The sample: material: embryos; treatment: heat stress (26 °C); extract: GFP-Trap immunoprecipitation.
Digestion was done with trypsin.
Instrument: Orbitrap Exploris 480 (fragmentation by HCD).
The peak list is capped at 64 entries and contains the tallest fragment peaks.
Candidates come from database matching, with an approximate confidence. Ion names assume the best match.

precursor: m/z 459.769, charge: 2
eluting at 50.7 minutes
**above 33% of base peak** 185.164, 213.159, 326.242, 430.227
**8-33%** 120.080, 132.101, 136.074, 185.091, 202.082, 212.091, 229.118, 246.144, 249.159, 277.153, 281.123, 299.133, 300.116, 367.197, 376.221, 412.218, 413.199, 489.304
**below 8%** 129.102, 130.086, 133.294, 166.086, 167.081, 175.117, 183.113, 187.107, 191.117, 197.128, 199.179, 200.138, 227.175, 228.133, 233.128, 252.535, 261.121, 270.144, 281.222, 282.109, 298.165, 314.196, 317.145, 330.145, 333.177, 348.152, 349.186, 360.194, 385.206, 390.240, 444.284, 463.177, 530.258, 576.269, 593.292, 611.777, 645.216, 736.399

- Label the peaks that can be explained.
  132.101  y1
136.074  imm(Y)
167.081  int PS-H2O
185.091  int PS
185.164  a2
199.179  int LL-CO
202.082  int SN
213.159  b2
227.175  int LL
228.133  y2-H2O
229.118  y2-NH3
233.128  int YP-CO
246.144  y2
249.159  int LY-CO
261.121  int YP
277.153  int LY
281.123  int PSN-H2O
299.133  int PSN
326.242  b3
330.145  int YPS-H2O
333.177  y3
348.152  int YPS
390.240  int LLY
412.218  y4-H2O
413.199  y4-NH3
430.227  y4
489.304  b4
576.269  y5-NH3
593.292  y5

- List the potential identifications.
  VLLYPSNI (very strong, 99%)

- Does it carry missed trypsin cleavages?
  Missed cleavages: none.

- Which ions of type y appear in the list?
  y1, y2, y3, y4 and y5.

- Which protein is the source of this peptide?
  Large ribosomal subunit protein eL33 (rpl-35A, P49180), residues 117 to 124.